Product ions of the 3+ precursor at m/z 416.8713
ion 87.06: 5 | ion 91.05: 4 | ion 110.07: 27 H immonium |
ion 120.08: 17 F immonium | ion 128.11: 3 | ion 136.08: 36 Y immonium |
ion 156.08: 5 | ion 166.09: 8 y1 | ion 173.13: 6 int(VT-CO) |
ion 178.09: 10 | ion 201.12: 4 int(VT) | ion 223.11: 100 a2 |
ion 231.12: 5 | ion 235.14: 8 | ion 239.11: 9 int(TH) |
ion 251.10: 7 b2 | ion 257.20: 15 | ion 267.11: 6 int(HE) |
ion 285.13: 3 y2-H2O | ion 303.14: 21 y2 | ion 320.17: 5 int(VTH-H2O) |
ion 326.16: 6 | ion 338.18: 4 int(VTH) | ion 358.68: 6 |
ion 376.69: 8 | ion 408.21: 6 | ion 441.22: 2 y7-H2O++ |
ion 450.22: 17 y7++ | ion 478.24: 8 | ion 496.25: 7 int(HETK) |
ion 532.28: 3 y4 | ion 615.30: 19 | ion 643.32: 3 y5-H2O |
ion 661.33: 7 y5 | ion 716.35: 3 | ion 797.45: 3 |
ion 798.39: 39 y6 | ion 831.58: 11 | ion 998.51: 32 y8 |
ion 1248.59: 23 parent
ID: SYVTHETKHF
Probability: 99%
Mass error: -1.1 ppm | Share of listed intensity explained: 76% | Bond coverage: 7 of 9 | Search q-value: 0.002 | Neutral mass: 1247.592 Da | Order not fixed by the main ion series: S1-Y2, T7-K8

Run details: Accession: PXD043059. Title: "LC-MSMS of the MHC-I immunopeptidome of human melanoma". Taxon: Homo sapiens. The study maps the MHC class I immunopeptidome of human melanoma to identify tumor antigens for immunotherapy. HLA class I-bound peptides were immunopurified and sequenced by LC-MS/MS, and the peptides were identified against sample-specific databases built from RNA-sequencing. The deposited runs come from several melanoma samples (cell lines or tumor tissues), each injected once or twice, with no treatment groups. Sample conditions: extract: MHC class I immunoprecipitated peptides. These peptides were analyzed without prior protease digestion. MS/MS acquired on orbitrap.